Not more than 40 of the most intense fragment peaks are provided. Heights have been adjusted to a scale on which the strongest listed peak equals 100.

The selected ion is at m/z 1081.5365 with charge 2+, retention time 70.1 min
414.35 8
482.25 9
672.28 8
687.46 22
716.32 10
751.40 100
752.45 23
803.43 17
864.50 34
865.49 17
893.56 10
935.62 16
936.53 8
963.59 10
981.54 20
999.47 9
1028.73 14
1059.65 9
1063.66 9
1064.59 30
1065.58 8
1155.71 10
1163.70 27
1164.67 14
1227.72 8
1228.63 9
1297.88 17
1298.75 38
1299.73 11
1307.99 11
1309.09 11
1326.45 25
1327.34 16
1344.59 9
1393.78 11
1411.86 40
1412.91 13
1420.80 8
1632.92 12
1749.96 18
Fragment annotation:
ion	m/z
y6	751.40
y7	864.50
y8	935.62
y9	1064.59
y10	1163.70
y13	1420.80
b10	999.47
b12	1227.72
b13	1298.75
b14	1411.86
b5-H2O	482.25
b10-H2O	981.54
b14-H2O	1393.78
y6 isotope	752.45
y7 isotope	865.49
y8 isotope	936.53
y9 isotope	1065.58
y10 isotope	1164.67
b13 isotope	1299.73
b14 isotope	1412.91
Peptide call: EGALELEGTVVEALPNAM[Oxidation]FR
Confidence in the match: good
PTMs: oxidation on M18
Precursor mass error: -6.5 ppm
Share of listed intensity explained: 64%
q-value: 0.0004
Source protein: Translation initiation factor IF-1 (infA, U1ETI6)
Protein's organism: Cutibacterium granulosum
Observed mass: 2161.058 Da

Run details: The sample is from Cutibacterium granulosum DSM 20700. Digestion: trypsin. Run on Orbitrap Fusion Lumos, fragmented with CID. Fragments were measured at unit resolution, so match them within 0.5 m/z.